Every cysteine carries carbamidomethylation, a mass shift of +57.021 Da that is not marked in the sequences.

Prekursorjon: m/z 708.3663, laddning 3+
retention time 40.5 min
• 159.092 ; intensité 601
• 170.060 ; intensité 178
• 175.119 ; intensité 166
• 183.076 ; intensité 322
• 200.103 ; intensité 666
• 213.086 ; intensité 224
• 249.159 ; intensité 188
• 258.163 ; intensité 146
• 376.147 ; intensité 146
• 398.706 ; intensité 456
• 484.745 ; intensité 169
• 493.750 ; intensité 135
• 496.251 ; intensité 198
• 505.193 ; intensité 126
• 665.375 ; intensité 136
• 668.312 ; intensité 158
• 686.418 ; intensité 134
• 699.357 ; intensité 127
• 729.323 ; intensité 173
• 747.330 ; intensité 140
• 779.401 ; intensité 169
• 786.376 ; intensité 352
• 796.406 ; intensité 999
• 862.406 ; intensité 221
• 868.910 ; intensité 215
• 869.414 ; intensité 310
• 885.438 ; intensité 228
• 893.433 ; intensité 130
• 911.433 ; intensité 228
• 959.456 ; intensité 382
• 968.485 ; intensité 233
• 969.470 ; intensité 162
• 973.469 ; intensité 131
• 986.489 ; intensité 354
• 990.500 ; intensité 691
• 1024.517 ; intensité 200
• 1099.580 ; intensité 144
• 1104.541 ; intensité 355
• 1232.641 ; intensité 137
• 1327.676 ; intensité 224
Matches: {"DAGRGTVEVTILDPSGHRDK": "fairly confident"}
Elemental formula: C88H147N29O32 | Calculated monoisotopic mass: 2122.0767 Da | Matched intensity: 40% | Backbone bonds with an ion: 7 of 19 | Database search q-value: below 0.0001 | Source protein: Uncharacterized protein (DPMN_118122, A0A9D4JN80) | Protein positions: 183-202 | Taxon: Dreissena polymorpha | Measured neutral mass: 2122.077 Da | Order taken from the database: D1-E8, S15-K20
Peak identities: 398.706 = y(7)^2, 484.745 = b(10)-H2O^2, 493.750 = b(10)^2, 699.357 = y(6), 786.376 = b(8), 796.406 = y(7), 885.438 = b(9), 893.433 = y(8)-H2O, 911.433 = y(8), 968.485 = b(10)-H2O, 969.470 = b(10)-NH3, 986.489 = b(10), 1024.517 = y(9), 1099.580 = b(11), 1327.676 = b(13)

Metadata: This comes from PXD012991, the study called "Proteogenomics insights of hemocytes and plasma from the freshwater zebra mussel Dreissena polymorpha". The sample comes from Dreissena polymorpha. The proteins were cleaved with trypsin. Instrument used: Q Exactive.